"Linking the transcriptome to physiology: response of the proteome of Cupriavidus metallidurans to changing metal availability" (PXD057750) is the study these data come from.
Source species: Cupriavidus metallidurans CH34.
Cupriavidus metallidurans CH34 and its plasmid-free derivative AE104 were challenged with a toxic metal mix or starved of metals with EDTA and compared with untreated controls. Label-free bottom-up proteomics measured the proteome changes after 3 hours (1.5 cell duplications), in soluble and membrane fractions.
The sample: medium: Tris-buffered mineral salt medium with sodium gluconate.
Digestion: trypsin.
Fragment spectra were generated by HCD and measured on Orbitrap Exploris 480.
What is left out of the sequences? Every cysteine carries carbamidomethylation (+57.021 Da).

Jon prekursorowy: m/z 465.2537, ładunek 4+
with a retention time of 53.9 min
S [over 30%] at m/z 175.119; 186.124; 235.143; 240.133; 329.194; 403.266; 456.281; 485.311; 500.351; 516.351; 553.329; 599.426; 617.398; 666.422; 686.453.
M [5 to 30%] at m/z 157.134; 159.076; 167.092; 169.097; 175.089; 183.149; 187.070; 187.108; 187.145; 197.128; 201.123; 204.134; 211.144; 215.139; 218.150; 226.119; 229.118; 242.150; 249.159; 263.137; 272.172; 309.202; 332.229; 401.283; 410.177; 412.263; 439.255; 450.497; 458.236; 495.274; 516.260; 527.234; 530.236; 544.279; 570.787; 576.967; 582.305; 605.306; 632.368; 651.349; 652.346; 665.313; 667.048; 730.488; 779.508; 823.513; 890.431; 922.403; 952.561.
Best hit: IGGEGHNLQEHSVVLIR
Reliability: confident, 99%
Other candidates: nothing close
Modified residues: none; Calculated monoisotopic mass: 1856.9857 Da; Precursor mass error: +0.0 ppm; Share of listed intensity explained: 17%; Bond coverage: 9 of 16; From protein: Small ribosomal subunit protein uS12 (rpsL, Q1LI27); Neutral mass: 1856.986 Da; Cleavage: one end was not made by the enzyme; Residues the ladder does not order: G2-N7, L8-Q9
Fragment ions: y(6) 686.45, y(1) 175.12, y(5) 599.43, y(4) 500.35, y(7) 823.51, b(7) 665.31, y(16)+++ 582.31, y(7)++ 412.26, y(8) 952.56, y(3) 401.28